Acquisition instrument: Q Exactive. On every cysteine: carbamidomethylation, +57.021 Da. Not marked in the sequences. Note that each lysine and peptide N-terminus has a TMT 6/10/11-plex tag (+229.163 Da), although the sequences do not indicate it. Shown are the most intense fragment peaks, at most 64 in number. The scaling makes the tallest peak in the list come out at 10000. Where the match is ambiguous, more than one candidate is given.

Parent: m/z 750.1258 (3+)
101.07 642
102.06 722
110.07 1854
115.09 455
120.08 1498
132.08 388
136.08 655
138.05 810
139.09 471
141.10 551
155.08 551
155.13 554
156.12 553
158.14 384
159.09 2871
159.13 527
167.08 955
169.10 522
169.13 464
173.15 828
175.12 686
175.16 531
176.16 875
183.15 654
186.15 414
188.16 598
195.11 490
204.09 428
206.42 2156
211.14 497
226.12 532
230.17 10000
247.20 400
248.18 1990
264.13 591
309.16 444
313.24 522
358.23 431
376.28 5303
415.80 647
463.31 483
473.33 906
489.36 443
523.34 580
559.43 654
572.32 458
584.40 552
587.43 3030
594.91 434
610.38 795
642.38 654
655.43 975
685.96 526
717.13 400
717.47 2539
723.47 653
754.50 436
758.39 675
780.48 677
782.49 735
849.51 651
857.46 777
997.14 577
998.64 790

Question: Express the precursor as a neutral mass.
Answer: 2247.356 Da [(m/z − 1.00728) × 3].

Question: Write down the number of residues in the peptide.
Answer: It contains 11 residues.

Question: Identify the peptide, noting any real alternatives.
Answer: KPFKLS[+79.9663]GLSFK (prob. 0.99)

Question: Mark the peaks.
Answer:
cleaved tag	230.17
y1+	376.28
b1+	587.43
p-H3PO4+++	717.47
imm. F	120.08
y3+	610.38
y10-H3PO4++	782.49
y5+	780.48
a1+	559.43
y6-H3PO4+	849.51
y2+	523.34
b6-H3PO4++	685.96
b4++	594.91